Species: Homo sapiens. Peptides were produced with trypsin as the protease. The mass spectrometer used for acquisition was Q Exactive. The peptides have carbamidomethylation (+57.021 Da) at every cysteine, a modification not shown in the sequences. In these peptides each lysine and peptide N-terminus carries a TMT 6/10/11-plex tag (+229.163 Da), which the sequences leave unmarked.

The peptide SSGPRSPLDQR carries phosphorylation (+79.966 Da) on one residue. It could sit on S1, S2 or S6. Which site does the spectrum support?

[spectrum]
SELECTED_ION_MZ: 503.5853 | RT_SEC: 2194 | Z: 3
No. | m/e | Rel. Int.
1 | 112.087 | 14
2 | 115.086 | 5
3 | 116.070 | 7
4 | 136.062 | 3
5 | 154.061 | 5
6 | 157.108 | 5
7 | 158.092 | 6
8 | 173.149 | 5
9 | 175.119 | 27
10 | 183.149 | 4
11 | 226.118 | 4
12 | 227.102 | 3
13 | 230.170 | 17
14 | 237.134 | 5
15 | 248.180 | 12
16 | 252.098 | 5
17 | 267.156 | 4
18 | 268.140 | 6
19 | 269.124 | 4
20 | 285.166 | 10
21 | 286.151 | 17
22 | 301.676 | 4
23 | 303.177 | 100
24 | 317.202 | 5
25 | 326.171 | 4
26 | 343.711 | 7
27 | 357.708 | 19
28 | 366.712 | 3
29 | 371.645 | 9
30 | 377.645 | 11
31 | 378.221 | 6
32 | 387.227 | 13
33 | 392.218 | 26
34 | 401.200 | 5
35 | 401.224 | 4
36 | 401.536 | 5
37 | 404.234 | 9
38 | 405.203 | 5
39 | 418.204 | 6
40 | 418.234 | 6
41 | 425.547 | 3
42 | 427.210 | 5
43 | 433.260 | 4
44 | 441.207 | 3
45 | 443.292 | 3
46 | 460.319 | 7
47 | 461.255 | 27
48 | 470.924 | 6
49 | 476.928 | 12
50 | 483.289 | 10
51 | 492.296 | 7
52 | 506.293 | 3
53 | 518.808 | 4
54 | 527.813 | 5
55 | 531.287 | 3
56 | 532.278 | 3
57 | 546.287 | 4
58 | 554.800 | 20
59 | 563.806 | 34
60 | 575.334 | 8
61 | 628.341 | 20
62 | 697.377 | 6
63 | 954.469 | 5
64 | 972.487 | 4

A fit to b5²⁺ at 357.708, b2 at 404.234 and b3 at 461.255 is obtained with S6 and not with S2. There is a fit between b5²⁺ at 357.708, b2 at 404.234 and b3 at 461.255 and S6, and none between b5²⁺ at 357.708, b2 at 404.234 and b3 at 461.255 and S1. The modification sits at S6, so the peptide is SSGPRS[Phospho]PLDQR.

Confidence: 0.99
Fragment annotation:
112.087: immonium R-NH3
157.108: y1-H2O
158.092: y1-NH3
175.119: y1
230.170: intact tag
285.166: y2-H2O
286.151: y2-NH3
303.177: y2
317.202: b1
326.171: int(PLD)
357.708: b5²⁺
392.218: b6-H3PO4²⁺
404.234: b2
418.204: y3
433.260: a3
441.207: b6²⁺
461.255: b3
470.924: precursor-H3PO4³⁺
531.287: y4
554.800: b9-H3PO4²⁺
628.341: y5
697.377: b5-NH3